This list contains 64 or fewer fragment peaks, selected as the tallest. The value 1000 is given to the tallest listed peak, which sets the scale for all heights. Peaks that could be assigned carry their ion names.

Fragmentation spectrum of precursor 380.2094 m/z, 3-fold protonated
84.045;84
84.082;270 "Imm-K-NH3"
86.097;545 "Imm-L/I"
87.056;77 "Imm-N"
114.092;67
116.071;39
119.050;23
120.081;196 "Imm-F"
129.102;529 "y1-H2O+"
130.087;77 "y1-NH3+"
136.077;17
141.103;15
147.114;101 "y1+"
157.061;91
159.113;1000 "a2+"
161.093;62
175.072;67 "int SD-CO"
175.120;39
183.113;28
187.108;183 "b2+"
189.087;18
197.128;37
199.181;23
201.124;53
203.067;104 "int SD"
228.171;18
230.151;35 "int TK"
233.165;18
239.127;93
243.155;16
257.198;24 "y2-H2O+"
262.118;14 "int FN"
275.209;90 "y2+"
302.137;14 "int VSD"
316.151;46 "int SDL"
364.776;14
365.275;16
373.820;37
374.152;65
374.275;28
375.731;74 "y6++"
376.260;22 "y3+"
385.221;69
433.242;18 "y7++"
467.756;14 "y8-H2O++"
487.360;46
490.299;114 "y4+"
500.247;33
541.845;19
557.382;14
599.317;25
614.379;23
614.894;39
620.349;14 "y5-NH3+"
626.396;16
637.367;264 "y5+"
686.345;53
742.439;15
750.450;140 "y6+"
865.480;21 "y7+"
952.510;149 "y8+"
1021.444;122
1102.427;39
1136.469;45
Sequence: SVSDLFNTKK - confident
Modifications: none
Molecular formula: C50H83N13O17
Calculated mass: 1137.6030 Da
Intensity explained: 74%
Bond coverage: 8 of 9
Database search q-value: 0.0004
Source protein: Nesprin-2 (SYNE2, Q8WXH0)
Taxon: Homo sapiens
Observed mass: 1137.606 Da

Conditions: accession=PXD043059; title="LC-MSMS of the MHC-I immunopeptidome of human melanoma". The origin of the sample is Homo sapiens. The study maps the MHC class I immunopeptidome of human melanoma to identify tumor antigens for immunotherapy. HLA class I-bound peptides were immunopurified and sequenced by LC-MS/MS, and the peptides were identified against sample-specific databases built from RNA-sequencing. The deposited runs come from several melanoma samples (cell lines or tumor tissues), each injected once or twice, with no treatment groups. The sample: extract: MHC class I immunoprecipitated peptides. The peptides under study were measured in the absence of a protease digestion step. Measurements were performed with orbitrap as the instrument.